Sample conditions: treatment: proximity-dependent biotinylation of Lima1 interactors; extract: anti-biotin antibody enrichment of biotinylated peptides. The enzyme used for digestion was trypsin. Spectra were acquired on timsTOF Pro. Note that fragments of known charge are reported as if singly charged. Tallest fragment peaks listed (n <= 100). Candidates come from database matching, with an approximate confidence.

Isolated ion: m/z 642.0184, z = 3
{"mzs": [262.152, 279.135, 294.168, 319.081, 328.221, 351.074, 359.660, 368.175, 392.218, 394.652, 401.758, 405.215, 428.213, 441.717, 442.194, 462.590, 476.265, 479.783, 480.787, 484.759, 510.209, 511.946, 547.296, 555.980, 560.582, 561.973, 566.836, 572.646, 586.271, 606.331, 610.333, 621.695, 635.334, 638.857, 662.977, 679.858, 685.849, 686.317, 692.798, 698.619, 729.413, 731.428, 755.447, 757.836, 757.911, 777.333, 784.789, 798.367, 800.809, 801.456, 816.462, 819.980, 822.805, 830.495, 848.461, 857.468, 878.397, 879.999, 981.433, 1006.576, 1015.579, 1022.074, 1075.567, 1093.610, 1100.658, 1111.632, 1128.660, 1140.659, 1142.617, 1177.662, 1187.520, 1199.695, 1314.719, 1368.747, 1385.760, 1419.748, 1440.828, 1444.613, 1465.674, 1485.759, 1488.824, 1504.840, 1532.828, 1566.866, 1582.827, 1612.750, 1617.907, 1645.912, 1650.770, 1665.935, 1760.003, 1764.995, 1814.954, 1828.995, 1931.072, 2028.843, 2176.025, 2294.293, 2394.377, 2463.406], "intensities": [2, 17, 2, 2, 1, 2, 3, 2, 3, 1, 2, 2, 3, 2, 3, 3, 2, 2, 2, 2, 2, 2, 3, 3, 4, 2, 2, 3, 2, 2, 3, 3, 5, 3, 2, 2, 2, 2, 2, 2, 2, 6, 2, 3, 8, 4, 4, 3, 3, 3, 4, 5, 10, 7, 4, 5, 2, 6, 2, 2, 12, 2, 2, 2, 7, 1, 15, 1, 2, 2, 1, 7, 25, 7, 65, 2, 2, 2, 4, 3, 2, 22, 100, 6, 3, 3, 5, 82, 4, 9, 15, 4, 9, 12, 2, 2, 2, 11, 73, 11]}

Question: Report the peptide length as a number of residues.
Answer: 18 residues.

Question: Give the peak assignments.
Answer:
m/z 1532.828: b15
m/z 1645.912: b16
m/z 1385.760: b14
m/z 1314.719: b13
m/z 1504.840: a15
m/z 279.135: y2
m/z 1128.660: b11
m/z 1015.579: b10
m/z 757.911: b15-H2O++
m/z 1368.747: b14-NH3
m/z 830.495: b8
m/z 1199.695: b12
m/z 1100.658: a11
m/z 879.999: b17++
m/z 731.428: b7
m/z 1617.907: a16
m/z 392.218: y3
m/z 610.333: y5
m/z 511.946: y15+++
m/z 479.783: b9++
m/z 294.168: b2
m/z 328.221: y3-CH4SO
m/z 1111.632: b11-NH3

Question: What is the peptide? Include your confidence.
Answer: HRPIGIGVQGLADAFILM[+15.9949], confident